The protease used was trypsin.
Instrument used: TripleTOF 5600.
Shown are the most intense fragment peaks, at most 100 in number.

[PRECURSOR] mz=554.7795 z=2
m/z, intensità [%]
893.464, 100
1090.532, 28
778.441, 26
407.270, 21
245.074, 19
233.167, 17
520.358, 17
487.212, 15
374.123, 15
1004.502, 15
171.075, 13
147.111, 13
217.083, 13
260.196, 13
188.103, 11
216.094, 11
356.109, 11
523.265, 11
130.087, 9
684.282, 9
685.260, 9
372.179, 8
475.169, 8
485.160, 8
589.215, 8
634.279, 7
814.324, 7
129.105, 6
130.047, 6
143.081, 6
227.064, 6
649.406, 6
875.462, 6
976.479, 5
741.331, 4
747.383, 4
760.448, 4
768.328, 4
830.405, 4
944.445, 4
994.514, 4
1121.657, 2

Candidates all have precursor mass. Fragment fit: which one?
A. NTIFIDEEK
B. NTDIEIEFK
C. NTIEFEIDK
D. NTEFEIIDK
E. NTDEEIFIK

NTDEEIFIK, listed as E.

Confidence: confident, 99%
Annotation:
147.111 y1
260.196 y2
407.270 y3
520.358 y4
649.406 y5
778.441 y6
893.464 y7
994.514 y8
589.215 b5
130.087 y1-NH3
875.462 y7-H2O
684.282 b6-H2O
685.260 b6-NH3
944.445 b8-H2O
188.103 a2
217.083 int TD
356.109 int DEE-H2O
372.179 int EEI
374.123 int DEE
475.169 int TDEE